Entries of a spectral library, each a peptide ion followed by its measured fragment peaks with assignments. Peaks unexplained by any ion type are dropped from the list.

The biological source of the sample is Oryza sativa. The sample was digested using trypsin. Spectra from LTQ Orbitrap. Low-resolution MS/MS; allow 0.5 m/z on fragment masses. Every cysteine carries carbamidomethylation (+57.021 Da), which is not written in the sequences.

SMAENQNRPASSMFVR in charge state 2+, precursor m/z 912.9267
552.46 <551> y4, 621.23 <1011> y5-H2O, 639.40 <839> y5, 703.94 <9558> y12 2+, 726.49 <752> y6
768.55 <702> y13 2+, 803.89 <637> y14 2+, 876.46 <650> y8-H2O, 894.48 <10000> y8, 904.24 <7396> p-H2O 2+
931.52 <1105> b8, 932.54 <649> b8 isotope, 1033.53 <1036> y9-NH3, 1034.39 <689> y9-NH3 isotope, 1099.51 <847> b10
1147.61 <1715> y10-NH3, 1148.64 <1063> y10-NH3 isotope, 1186.48 <1143> b11, 1275.61 <652> y11-NH3, 1404.51 <861> b13
1551.61 <1014> b14, 1552.59 <905> b14 isotope, 1622.82 <1601> a15, 1650.77 <2102> b15, 1651.76 <2372> b15 isotope
Estimated confidence: 99%

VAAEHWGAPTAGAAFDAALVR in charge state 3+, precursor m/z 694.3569
274.19 <1246> y2, 387.29 <2017> y3, 458.45 <1378> y4, 459.40 <289> y4 isotope, 529.45 <1288> y5
546.30 <1130> b11 2+, 575.01 <1091> b12 2+, 601.52 <2225> b13-H2O 2+, 610.45 <4285> b13 2+, 630.40 <473> y13 2+
637.04 <2495> b14-H2O 2+, 644.47 <3105> y6, 646.01 <10000> b14 2+, 710.67 <852> b15-H2O 2+, 719.20 <1981> b15 2+
733.39 <408> b7-H2O, 776.99 <2935> b16 2+, 791.47 <7192> y7, 792.56 <1326> y7 isotope, 812.53 <2979> b17 2+
822.38 <903> b8, 839.06 <927> b18-H2O 2+, 848.12 <6743> b18 2+, 862.46 <2778> y8, 863.65 <812> y8 isotope
904.57 <7466> b19 2+, 954.13 <6411> b20 2+, 990.61 <1108> y10, 1091.47 <329> b11
Estimated confidence: 99%

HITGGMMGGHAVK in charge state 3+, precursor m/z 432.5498
147.17 <712> y1, 223.19 <992> a2, 246.12 <332> y2, 251.25 <1876> b2, 256.20 <472> y5 2+
284.66 <1888> y6 2+, 317.31 <482> y3, 350.20 <3008> y7 2+, 393.20 <510> b8 2+, 454.26 <367> y4
466.27 <3201> b5, 467.32 <531> b5 isotope, 472.75 <336> y10 2+, 490.40 <1062> b10 2+, 511.48 <1614> y5
512.57 <374> y5 isotope, 523.30 <4263> y11 2+, 525.75 <3213> b11 2+, 568.35 <9297> y6, 569.34 <2361> y6 isotope
575.29 <3672> b12 2+, 579.61 <1577> y12 2+, 597.28 <10000> b6, 598.29 <1768> b6 isotope, 699.34 <2898> y7
700.47 <914> y7 isotope, 728.38 <764> b7
Estimated confidence: 99%

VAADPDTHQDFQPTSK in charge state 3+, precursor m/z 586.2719
357.25 <499> b4, 569.27 <276> b6, 701.12 <6108> y12 2+, 707.29 <305> y6, 758.34 <1565> y13 2+
793.78 <10000> y14 2+, 829.27 <1680> y15 2+
Estimated confidence: 99%

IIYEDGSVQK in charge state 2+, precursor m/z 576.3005
199.18 <475> a2, 226.98 <1027> b2, 461.36 <210> y4, 463.26 <617> y8 2+, 518.37 <459> y5
567.03 <2155> p-H2O 2+, 633.31 <781> y6, 762.36 <849> y7, 925.36 <10000> y8, 1005.29 <574> b9
1038.29 <222> y9
Estimated confidence: 99%